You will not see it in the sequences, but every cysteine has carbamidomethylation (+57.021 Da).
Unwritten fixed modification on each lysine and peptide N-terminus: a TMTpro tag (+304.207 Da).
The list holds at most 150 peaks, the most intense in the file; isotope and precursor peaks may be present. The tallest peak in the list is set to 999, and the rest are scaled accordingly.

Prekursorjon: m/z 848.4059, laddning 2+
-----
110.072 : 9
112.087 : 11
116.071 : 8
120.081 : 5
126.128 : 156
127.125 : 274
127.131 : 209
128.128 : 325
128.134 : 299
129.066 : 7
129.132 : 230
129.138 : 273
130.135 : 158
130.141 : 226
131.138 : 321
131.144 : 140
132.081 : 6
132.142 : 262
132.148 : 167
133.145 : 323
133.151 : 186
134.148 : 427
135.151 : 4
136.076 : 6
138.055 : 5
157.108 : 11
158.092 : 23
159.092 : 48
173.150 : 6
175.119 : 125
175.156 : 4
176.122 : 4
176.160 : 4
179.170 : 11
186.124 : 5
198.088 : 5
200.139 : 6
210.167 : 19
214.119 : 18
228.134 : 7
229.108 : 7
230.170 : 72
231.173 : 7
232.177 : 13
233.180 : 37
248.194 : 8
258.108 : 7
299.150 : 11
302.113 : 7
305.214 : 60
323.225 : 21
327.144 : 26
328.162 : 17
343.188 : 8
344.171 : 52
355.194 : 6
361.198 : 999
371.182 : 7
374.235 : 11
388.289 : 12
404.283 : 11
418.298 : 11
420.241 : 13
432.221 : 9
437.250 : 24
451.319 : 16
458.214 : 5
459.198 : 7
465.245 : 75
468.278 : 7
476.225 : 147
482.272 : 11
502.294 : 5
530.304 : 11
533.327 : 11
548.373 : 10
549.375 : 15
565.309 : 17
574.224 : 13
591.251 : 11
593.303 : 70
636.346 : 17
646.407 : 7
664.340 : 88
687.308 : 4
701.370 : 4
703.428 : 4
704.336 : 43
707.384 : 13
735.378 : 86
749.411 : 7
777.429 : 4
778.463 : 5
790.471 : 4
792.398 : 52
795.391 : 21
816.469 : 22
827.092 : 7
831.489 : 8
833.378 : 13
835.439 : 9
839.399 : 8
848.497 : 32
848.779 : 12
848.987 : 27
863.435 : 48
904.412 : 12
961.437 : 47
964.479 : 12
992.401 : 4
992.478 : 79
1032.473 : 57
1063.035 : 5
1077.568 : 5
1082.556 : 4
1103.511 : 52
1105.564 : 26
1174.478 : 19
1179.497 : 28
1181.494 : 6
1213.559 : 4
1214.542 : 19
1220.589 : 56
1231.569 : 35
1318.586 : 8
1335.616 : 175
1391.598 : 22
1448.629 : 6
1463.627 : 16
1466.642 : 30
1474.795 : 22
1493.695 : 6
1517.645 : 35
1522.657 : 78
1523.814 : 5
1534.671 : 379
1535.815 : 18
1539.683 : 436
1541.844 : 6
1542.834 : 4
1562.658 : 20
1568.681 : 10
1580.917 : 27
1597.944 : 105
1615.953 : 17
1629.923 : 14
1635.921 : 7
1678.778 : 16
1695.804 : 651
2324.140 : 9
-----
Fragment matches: y1 +R at 175.119, y2 +W at 361.198, y3 +D at 476.225, y4 +D at 591.251, y5 +I at 704.336, y6 +E at 833.378, y7 +A at 904.412, y8 +G at 961.437, y9 +A at 1032.473, y10 +A at 1103.511, y11 +Q at 1231.569, b1 +C at 465.245, b2 +Q at 593.303, b3 +A at 664.340, b4 +A at 735.378, b5 +G at 792.398, b6 +A at 863.435, b7 +E at 992.478, b8 +I at 1105.564, b9 +D at 1220.589, b10 +D at 1335.616, y1-H2O at 157.108, y1-NH3 at 158.092, y2-H2O at 343.188, y2-NH3 at 344.171, y3-H2O at 458.214, y3-NH3 at 459.198, y4-NH3 at 574.224, y5-NH3 at 687.308, y11-H2O at 1213.559, y11-NH3 at 1214.542, b10-NH3 at 1318.586, a1 at 437.250, a2 at 565.309, a3 at 636.346, a4 at 707.384, a6 at 835.439, a7 at 964.479, a8 at 1077.568, precursor-H2O 2+ at 839.399, precursor at 1695.804, internal-AG at 129.066, internal-GAE at 258.108, internal-DW at 302.113, internal-QAAG at 328.162, imm(R-NH3) at 112.087, imm(W) at 159.092, cleaved tag at 305.214, reporter at 126.128, reporter at 127.125, reporter at 127.131, reporter at 128.128, reporter at 128.134, reporter at 129.132, reporter at 129.138, reporter at 130.135, reporter at 130.141, reporter at 131.138, reporter at 131.144, reporter at 132.142, reporter at 132.148, reporter at 133.145, reporter at 133.151, reporter at 134.148, reporter at 135.151, y1 M+1 at 176.122
ID: CQAAGAEIDDWR
Assignment confidence: 99%
Error: -2.0 ppm
Intensity explained: 79%
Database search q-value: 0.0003
Protein: IgGFc-binding protein-like (LOC103058029, A0A9F5N504)
Observed mass: 1694.797 Da
Order not shown by the fragments: none

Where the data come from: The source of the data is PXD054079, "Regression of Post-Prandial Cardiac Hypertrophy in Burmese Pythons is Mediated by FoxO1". The sample is from Python bivittatus. Recorded for this sample: material: heart ventricle tissue; mixed: pooled feeding timepoints (TMT multiplex). Cleavage enzyme: trypsin. The data come from Q Exactive HF-X. Where isotope peaks gave a fragment's charge, it was converted to its singly charged m/z.